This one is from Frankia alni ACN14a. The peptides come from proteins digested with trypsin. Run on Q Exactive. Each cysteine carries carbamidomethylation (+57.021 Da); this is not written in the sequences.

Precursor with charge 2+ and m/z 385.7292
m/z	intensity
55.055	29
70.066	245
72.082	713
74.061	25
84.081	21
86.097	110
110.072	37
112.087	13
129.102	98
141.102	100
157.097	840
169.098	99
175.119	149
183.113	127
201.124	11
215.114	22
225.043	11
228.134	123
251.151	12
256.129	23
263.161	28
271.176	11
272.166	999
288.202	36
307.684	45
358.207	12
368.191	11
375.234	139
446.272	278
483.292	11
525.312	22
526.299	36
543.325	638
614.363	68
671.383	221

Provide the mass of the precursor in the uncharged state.
769.444 Da, from (m/z − 1.00728) × 2.

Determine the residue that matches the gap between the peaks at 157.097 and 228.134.
The gap equals 71.037 and corresponds to alanine (A), which has a residue mass of 71.037.

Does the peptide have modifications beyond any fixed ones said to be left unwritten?
Negative.

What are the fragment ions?
y(1) at 175.12 | y(2) at 288.20 | y(3) at 375.23 | y(4) at 446.27 | y(5) at 543.33 | y(5)^2+ at 272.17 | y(6) at 614.36 | y(6)^2+ at 307.68 | y(7) at 671.38 | b(2) at 157.10 | b(3) at 228.13 | y(2)-NH3 at 271.18 | y(3)-NH3 at 358.21 | y(5)-H2O at 525.31 | y(5)-NH3 at 526.30 | y(5)-H2O^2+ at 263.16 | a(2) at 129.10 | AP-CO internal at 141.10 | AP internal at 169.10 | SI-H2O internal at 183.11 | SI internal at 201.12 | PAS internal at 256.13 | immonium P at 70.07 | immonium V at 72.08 | immonium L/I at 86.10 | immonium R-NH3 at 112.09

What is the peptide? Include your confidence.
VGAPASIR
Reliability: 99%

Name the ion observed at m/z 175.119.
Assignment for m/z 175.119: y(1), i.e. the last residue (R), charge 1+.

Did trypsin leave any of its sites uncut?
None were missed.

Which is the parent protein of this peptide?
Aldo/keto reductase (FRAAL0602, Q0RT27), residues 95 to 102.

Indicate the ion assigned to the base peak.
The ion at m/z 272.166 is y(5)^2+, corresponding to the last 5 residues (PASIR), charge 2+.